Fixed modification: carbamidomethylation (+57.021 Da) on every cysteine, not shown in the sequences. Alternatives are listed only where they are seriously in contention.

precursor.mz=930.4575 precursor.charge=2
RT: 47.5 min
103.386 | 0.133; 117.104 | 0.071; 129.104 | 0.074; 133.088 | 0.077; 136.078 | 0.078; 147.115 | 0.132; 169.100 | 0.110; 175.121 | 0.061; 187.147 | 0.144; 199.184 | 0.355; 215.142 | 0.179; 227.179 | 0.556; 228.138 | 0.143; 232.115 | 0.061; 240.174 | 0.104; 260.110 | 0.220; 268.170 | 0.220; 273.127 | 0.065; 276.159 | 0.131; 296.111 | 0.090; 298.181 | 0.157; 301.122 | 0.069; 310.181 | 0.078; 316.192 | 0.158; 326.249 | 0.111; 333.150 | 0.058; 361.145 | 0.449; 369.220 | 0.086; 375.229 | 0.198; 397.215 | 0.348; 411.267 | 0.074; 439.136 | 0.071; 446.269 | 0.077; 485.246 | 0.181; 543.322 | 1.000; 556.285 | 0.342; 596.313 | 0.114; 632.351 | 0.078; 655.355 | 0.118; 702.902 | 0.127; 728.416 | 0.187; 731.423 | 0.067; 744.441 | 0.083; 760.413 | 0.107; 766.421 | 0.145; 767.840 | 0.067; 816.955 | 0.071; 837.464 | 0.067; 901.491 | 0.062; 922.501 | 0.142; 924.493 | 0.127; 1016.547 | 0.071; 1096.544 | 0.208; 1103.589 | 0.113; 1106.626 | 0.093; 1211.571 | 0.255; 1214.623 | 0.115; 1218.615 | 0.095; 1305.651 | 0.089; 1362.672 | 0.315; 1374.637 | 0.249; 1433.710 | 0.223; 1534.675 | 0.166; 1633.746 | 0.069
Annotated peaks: y1 at 147.115, y2 at 310.181, y5 at 596.313, y7 at 766.421, y8 at 837.464, y9 at 924.493, y11 at 1096.544, y12 at 1211.571, y13 at 1374.637, y14 at 1534.675, y14^2 at 767.840, y15 at 1633.746, b2 at 227.179, b3 at 326.249, y1-18 at 129.104, a2 at 199.184, int. CYD at 439.136, immonium Y at 136.078
Top candidate: LIVCYDGDSAGLNATYK
Chance of being right: 99%
PTMs: only the fixed ones
Share of listed intensity explained: 29%
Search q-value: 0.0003
Source protein: DNA primase (dnaG, A0A2X0PY11)
Position in protein: 313-329
Protein's organism: Brochothrix thermosphacta
Neutral mass: 1858.900 Da
Stretches of unproven order: G7-D8, G11-L12, N13-T15

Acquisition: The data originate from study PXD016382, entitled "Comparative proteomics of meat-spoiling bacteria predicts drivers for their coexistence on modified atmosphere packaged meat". Sample details: material: bacterial cells; medium: meat simulation medium; time: exponential growth phase. Digest: trypsin. The peptide ions were fragmented by HCD; the mass spectrometer was Q Exactive HF-X.